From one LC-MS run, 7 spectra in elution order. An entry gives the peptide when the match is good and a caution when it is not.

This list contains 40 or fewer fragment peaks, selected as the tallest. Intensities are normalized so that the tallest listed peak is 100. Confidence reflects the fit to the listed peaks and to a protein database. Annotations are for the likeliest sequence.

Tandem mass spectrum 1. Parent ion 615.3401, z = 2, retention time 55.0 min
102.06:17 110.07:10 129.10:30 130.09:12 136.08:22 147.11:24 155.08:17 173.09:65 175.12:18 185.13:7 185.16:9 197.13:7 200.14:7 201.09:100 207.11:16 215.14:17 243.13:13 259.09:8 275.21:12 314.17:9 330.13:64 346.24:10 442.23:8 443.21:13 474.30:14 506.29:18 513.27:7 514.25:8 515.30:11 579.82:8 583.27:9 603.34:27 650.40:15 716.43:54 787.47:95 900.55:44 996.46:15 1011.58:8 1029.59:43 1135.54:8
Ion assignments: y1 +K = 147.11, y2 +K = 275.21, y3 +A = 346.24, y4 +Q = 474.30, y5 +E = 603.34, y6 +L = 716.43, y7 +A = 787.47, y8 +L = 900.55, y9 +E = 1029.59, y9++ = 515.30, y10++ +E = 579.82, b2 +AE = 201.09, b3 +E = 330.13, b4 +L = 443.21, b5 +A = 514.25, y1-H2O = 129.10, y1-NH3 = 130.09, y9-H2O = 1011.58, y9-H2O++ = 506.29, a2 = 173.09, internal LA = 185.13, internal AK = 200.14, internal EL-CO = 215.14, internal EL = 243.13, internal EE = 259.09, internal ELA = 314.17, internal ALEQ = 442.23, immonium E = 102.06
Match: AEELALEQAKK
Match confidence: 99%
Precursor mass error: -0.5 ppm
Specificity: one end was not made by the enzyme

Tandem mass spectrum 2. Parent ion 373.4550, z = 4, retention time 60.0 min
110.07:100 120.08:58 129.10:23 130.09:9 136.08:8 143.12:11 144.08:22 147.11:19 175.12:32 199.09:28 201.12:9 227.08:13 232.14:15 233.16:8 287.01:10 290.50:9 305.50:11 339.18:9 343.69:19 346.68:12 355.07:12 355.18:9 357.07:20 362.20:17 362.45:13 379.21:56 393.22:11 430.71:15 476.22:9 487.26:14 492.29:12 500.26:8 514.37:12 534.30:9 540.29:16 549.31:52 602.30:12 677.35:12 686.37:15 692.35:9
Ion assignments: y1 +R = 175.12, y2 +G = 232.14, y3 +F = 379.21, y4 +L = 492.29, y5 +G = 549.31, y6 +H = 686.37, y6++ = 343.69, b6 = 692.35, b6++ = 346.68, b9++ +LHG = 500.26, immonium H = 110.07, immonium F = 120.08
Match: H(cam)KTGPNLHGLFGR
Match confidence: 30%
Other contenders: (cam)-HKTGPNLHGLFGR - 20%; HK(cam)TGPNLHGLFGR - 20%; something else - 30%

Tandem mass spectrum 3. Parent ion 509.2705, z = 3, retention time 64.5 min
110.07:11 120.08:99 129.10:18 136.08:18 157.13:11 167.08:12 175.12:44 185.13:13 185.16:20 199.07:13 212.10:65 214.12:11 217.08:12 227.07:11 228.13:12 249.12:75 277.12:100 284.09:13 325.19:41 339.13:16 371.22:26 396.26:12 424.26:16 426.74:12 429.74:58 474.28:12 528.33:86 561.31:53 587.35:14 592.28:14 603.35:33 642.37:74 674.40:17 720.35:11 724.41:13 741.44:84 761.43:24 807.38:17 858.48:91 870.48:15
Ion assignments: y1 +R = 175.12, y3 +NK(cam) = 474.28, y4 +S = 561.31, y5 +I = 674.40, y6 +S = 761.43, y7 +P = 858.48, y7++ = 429.74, b2-H2O = 227.07, a2 = 217.08, internal PNL = 325.19, internal PNLV = 424.26
Match: EDPNLVPSISNK(cam)R
Match confidence: 75%
Other contenders: something else - 25%

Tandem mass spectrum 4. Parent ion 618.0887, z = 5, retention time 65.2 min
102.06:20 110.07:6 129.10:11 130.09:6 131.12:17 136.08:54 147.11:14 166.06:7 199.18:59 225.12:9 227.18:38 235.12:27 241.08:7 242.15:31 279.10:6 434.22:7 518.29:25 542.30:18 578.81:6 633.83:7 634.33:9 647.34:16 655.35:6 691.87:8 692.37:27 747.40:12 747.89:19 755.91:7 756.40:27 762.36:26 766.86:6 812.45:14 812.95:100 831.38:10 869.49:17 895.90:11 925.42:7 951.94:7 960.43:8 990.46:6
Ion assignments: y1 +K = 147.11, y5 = 518.29, y6 +E = 647.34, y7 +D = 762.36, y8 +Y = 925.42, b2 +LQ = 242.15, y1-H2O = 129.10, y1-NH3 = 130.09, b2-NH3 = 225.12, immonium E = 102.06, immonium H = 110.07, immonium Y = 136.08
Match: LQPHPGLEKKEEEEEEEEYDEGSNLK as its M+1 isotope
Match confidence: 90%

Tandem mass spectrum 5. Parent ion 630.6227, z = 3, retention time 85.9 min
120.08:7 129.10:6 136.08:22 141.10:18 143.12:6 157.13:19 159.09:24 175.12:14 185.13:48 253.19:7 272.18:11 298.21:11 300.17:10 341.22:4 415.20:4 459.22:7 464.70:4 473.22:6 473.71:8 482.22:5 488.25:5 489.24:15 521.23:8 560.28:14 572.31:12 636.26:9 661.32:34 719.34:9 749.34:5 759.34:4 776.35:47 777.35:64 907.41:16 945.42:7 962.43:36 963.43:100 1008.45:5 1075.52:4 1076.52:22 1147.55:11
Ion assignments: y1 +R = 175.12, y3 +C(cam)W = 521.23, y4 +D = 636.26, y5 +L = 749.34, y7 +GT = 907.41, y8 +T = 1008.45, b4 = 459.22, b5 +I = 572.31, b6 +M(ox) = 719.34, immonium Y = 136.08, immonium W = 159.09
Match: KGTD(cam)IM(ox)YTGTLDC(cam)WR
Match confidence: 45%
Other contenders: K(cam)GTDIM(ox)YTGTLDC(cam)WR - 20%; (cam)-KGTDIM(ox)YTGTLDC(cam)WR - 10%; something else - 25%

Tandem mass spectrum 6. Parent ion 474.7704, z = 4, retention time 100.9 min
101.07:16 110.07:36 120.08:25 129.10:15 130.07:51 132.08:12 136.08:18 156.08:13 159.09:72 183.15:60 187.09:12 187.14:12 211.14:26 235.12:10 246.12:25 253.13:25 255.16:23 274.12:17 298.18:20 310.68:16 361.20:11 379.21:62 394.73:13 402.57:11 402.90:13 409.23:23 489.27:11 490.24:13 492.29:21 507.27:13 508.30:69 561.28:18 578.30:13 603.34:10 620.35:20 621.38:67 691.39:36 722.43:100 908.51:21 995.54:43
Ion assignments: y1 +H = 156.08, y2 +P = 253.13, y3 +R = 409.23, y4 +V = 508.30, y5 +L = 621.38, y6 +T = 722.43, y7 +W = 908.51, y8 +S = 995.54, y10++ +PL = 603.34, y10+++ = 402.57, b3 +LQH = 379.21, b4 +I = 492.29, b5 +Q = 620.35, b5++ = 310.68, b6 +A = 691.39, b7++ +P = 394.73, y2-H2O = 235.12, y8-H2O++ = 489.27, b3-H2O = 361.20, internal PL-CO = 183.15, internal PL = 211.14, internal SW-CO = 246.12, internal SW = 274.12, internal PLS = 298.18, internal QHIQ = 507.27, immonium Q = 101.07, immonium H = 110.07, immonium W = 159.09, y10+++ M+1 = 402.90
Match: LQHIQAPLSWTLVRPH
Match confidence: 99%
Precursor mass error: -0.3 ppm
Specificity: one end was not made by the enzyme

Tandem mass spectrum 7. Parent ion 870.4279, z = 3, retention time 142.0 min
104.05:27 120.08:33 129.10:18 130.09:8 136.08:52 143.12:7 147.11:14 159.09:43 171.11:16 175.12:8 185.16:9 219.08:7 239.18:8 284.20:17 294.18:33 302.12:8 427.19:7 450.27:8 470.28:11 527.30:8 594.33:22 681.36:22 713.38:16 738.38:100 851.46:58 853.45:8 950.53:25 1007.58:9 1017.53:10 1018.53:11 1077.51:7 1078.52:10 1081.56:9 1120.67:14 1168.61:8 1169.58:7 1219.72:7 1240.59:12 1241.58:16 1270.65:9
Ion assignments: y1 +K = 147.11, y2 +F = 294.18, y4 +GV = 450.27, y6 +GS = 594.33, y7 +S = 681.36, y8 +G = 738.38, y9 +L = 851.46, y10 +V = 950.53, y11 +M = 1081.56, y12 +S = 1168.61, b2 +VA = 171.11, b3 +I = 284.20, b4 +W = 470.28, b5 +G = 527.30, b6 +W = 713.38, b10 = 1077.51, y1-H2O = 129.10, y1-NH3 = 130.09, a2 = 143.12, internal SM = 219.08, immonium M = 104.05, immonium F = 120.08, immonium Y = 136.08, immonium W = 159.09, b10 M+1 = 1078.52
Match: VAIWGWSYGGYVTSMVLGSGSGVFK as its M+1 isotope
Match confidence: 90%

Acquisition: The sample material stems from Mus musculus. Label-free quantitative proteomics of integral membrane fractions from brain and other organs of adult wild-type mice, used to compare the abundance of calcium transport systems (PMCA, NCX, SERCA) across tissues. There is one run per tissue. Recorded for this sample: genotype: wild type; material: kidney; extract: integral membrane fraction (carbonate-extracted); time: adult. Proteins were digested with trypsin.